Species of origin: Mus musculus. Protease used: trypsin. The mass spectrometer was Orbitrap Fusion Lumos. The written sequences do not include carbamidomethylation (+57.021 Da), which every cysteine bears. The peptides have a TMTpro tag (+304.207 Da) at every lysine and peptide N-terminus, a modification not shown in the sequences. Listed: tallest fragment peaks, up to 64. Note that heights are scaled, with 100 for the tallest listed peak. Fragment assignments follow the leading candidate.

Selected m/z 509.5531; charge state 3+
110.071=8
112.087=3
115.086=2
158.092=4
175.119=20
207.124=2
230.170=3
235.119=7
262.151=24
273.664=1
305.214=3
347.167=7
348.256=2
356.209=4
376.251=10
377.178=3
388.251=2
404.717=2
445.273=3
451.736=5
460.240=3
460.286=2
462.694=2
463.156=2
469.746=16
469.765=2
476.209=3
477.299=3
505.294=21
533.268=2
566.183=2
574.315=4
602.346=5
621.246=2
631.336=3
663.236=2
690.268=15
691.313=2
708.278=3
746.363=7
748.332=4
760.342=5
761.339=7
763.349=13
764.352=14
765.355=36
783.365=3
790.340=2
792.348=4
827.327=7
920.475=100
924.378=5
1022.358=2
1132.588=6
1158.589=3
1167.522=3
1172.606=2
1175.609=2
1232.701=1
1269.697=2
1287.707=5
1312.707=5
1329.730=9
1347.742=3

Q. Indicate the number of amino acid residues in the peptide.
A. 10 residues in total.

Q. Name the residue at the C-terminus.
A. Arginine (R).

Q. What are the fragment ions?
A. y(2) = 262.15 | b(2) = 505.29 | y(1) = 175.12 | y(6)-H3PO4 = 690.27 | b(1) = 376.25 | imm H = 110.07 | y(7)-H3PO4 = 827.33 | y(8)-H3PO4 = 924.38 | b(3) = 602.35 | y(1)-NH3 = 158.09 | y(3) = 377.18 | b(8)-H3PO4 = 1167.52 | tag ion = 305.21 | a(2) = 477.30 | imm R-NH3 = 112.09 | a(1) = 348.26 | b(5)-H3PO4(2+) = 404.72 | y(8) = 1022.36 | y(5) = 621.25 | y(8)-H3PO4(2+) = 462.69 | y(7)(2+) = 463.16

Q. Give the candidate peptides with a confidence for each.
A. AEPHS[+79.9663]EDDSR (confident, 99%)